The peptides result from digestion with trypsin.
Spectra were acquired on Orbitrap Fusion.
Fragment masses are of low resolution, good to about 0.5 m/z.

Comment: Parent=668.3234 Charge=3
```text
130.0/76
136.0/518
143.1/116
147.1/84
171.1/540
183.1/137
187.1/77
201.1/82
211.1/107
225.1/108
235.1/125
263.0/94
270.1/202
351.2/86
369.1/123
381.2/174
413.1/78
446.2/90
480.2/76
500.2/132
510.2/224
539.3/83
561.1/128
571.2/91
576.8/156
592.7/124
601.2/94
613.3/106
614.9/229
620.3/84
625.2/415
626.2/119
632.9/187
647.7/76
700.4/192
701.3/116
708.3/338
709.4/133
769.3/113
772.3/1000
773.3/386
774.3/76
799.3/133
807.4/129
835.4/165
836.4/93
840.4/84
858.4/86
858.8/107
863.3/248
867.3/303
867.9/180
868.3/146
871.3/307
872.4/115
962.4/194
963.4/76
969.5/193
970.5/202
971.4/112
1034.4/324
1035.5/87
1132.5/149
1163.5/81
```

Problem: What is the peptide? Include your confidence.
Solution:
#1 VAVPLGTMAEYVFDESM(ox)K 0.99

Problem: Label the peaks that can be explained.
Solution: y_1-NH3 130.0, immonium Y 136.0, a_2 143.1, y_1 147.1, b_2 171.1, b_3 270.1, y_3 381.2, b_5 480.2, y_4 510.2, b_7-H2O 620.3, y_5 625.2, y_5 isotope 626.2, b_8 769.3, y_6 772.3, y_6 isotope 773.3, b_9 840.4, y_15-H2O^2+ 858.4, y_15^2+ 867.3, y_7 871.3, y_7 isotope 872.4, b_10 969.5, y_8 1034.4, y_8 isotope 1035.5, b_11 1132.5, y_9 1163.5

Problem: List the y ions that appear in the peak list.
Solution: y1, y3, y4, y5, y6, y7, y8, y9 and y15.

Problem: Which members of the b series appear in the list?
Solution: b2, b3, b5, b8, b9, b10 and b11.

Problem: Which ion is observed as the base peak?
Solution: The ion observed at m/z 772.3 is y_6. It represents the last 6 residues (FDESMK), charge 1+.